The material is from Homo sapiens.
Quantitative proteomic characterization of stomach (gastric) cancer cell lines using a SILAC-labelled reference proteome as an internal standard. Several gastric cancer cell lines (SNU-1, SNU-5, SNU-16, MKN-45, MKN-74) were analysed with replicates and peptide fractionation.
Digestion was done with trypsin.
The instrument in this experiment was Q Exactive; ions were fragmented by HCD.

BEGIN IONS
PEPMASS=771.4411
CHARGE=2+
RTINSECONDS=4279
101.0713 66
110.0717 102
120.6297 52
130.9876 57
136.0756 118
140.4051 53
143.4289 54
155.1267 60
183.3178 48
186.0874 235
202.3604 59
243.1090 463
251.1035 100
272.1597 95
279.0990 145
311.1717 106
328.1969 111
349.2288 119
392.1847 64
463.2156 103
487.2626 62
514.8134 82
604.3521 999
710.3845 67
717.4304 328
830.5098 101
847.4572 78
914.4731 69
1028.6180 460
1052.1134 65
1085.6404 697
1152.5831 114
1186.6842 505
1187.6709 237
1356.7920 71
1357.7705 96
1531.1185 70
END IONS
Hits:
  GQGLTGPTLLPGTPAR[Label:13C(6)] (99%)
Elemental formula: C61[13C]6H114N20O21
Calculated monoisotopic mass: 1540.8669 Da
Error: +0.5 ppm
Cleavages seen: 8 of 15
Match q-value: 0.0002
Residues the ladder does not order: G1-Q2, P7-L9, P11-T13, P14-R16
Interpreted peaks: immonium Q (101.07), b2 (186.09), b3 (243.11), internal-GLT (272.16), y3 (349.23), y10^2 (514.81), y6 (604.35), y7 (717.43), y10 (1028.62), y11 (1085.64), y12 (1186.68), y14 (1356.79)